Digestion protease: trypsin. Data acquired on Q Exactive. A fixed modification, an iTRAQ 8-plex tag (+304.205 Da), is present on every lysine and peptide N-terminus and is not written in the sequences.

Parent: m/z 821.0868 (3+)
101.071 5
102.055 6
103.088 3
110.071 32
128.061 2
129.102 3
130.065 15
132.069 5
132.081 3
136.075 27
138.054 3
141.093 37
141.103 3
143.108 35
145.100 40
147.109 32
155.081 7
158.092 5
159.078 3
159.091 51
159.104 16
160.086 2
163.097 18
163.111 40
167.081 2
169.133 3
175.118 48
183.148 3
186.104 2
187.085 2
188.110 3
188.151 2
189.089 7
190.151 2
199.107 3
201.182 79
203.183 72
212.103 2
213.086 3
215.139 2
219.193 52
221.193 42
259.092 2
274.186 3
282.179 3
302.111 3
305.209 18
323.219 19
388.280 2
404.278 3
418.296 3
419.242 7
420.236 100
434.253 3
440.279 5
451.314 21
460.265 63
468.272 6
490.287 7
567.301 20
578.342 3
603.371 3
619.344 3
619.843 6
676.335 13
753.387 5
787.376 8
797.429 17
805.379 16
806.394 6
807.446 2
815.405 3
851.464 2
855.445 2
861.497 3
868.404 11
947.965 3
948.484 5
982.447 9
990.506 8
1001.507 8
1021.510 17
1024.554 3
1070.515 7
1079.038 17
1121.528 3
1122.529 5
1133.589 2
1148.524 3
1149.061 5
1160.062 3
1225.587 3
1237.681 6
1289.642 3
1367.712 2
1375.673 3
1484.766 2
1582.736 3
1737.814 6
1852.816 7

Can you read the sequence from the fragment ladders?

Neutral mass 2460.239 Da (precursor m/z 821.0868, 3+).

The y-ion series, read from the C-terminus, with a start of 19.018 (water plus a proton):
y1 175.118: +156.100 = R
y2 274.186: +99.068 = V
y3 460.265: +186.079 = W
y5 676.335: +216.070 = a gap (could be D + T, or E + S, in either order)
y6 805.379: +129.044 = E
y7 1237.681: +432.302 = K(+304.21)
Intact peptide (MH+) less the final y ion: 1223.56 = a gap, left open

b series, N-terminal residue first, counted from a proton (1.007):
b1 420.236: +419.229 = D with the terminal +304.21
b2 567.301: +147.065 = F
b3 753.387: +186.086 = W
b4 868.404: +115.017 = D
b5 982.447: +114.043 = N

Between the cleavages of b 982.447 and y 1237.681, by the precursor mass: 242.13 = a gap (could be E + L/I, in either order)

Partial sequence: DFWDN[242.13]KE[216.070]WVR.

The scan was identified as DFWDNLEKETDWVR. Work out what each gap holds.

242.13 Da is LE, whose residues add up to 242.127.
216.070 Da is TD, whose residues add up to 216.075.
Peptide mass: 2460.253 Da (calculated).

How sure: 99%
Identified fragments: 102.055 immonium E, 158.092 y1-NH3, 159.091 immonium W, 175.118 y1, 274.186 y2, 305.209 tag ion, 420.236 b1, 460.265 y3, 567.301 b2, 619.344 y7 2+, 676.335 y5, 753.387 b3, 787.376 y6-H2O, 797.429 y10 2+, 805.379 y6, 815.405 precursor-NH3 3+, 868.404 b4, 947.965 y12 2+, 982.447 b5, 1001.507 b11 2+, 1021.510 y13 2+, 1237.681 y7